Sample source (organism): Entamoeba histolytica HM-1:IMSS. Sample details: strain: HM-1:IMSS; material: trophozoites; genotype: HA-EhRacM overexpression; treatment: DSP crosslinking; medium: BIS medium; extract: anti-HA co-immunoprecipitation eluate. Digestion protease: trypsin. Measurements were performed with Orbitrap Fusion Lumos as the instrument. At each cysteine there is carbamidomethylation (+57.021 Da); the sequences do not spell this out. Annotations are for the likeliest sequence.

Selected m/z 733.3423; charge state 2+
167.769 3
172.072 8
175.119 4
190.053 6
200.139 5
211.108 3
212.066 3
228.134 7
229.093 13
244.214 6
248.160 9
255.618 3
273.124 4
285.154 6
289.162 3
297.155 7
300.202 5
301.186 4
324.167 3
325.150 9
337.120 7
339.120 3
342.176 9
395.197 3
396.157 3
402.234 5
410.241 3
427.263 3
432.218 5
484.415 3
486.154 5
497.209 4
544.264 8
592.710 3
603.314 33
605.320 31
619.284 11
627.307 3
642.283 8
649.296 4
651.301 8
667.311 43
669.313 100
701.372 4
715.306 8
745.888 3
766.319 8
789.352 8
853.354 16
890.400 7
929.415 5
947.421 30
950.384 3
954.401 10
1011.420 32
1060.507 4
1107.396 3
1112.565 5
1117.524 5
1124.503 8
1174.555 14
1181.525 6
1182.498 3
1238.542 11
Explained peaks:
200.14: a2+
211.11: b2-NH3+
228.13: b2+
229.09: internal NGG
285.15: b3+
301.19: y3+
324.17: b4-H2O+
325.15: b4-NH3+
342.18: b4+
402.23: y4+
497.21: y10-H2O++
619.28: y6+
766.32: y7+
789.35: y8-CH4SO+
853.35: y8+
890.40: y9-CH4SO+
947.42: y10-CH4SO+
954.40: y9+
1011.42: y10+
1060.51: y11-CH4SO+
1117.52: y12-CH4SO+
1124.50: y11+
1174.56: y13-CH4SO+
1181.53: y12+
1238.54: y13+
Proposed peptides: {"INGGLGTSM[Oxidation]GCTGPK": "near certain, 99%"}
Formula: C58H100N18O22S2
Intensity explained: 39%
Cleavages seen: 10 of 14
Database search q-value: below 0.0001
From protein: UTP--glucose-1-phosphate uridylyltransferase (EHI_000440, C4LZ95)
Observed mass: 1464.670 Da
Stretches of unproven order: I1-N2, G10-C11, G13-K15